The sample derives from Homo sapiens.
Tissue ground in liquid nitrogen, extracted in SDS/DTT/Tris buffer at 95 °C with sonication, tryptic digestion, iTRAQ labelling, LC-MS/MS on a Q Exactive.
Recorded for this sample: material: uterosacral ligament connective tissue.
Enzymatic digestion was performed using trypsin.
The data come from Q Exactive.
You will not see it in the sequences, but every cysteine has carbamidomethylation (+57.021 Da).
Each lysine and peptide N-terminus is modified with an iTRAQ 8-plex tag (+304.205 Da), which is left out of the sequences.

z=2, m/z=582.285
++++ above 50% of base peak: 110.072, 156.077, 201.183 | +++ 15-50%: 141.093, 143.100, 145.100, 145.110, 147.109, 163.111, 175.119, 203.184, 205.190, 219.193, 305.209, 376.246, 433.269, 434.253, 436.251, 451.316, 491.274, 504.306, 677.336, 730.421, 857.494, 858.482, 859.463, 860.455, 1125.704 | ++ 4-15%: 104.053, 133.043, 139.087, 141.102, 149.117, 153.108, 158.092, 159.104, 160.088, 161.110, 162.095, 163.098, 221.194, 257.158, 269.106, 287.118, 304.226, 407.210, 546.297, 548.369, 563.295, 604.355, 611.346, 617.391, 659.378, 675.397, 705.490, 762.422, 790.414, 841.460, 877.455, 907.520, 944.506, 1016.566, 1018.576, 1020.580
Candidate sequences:
1. EENLSMH	high
Modifications: only the fixed ones
Elemental formula: C41[13C]7H78N13[15N]O17S
Monoisotopic mass: 1162.5595 Da
Share of listed intensity explained: 26%
Backbone bonds with an ion: 6 of 6
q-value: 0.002
Measured neutral mass: 1162.555 Da
Peptide ends: one end was not made by the enzyme
Peak identities: Imm-M (104.053), Imm-H (110.072), y1 (156.077), y2-H2O (269.106), y2 (287.118), cleaved tag (305.209), b1 (434.253), b2 (563.295), b3 (677.336), a4 (762.422), b4 (790.414), b5 (877.455)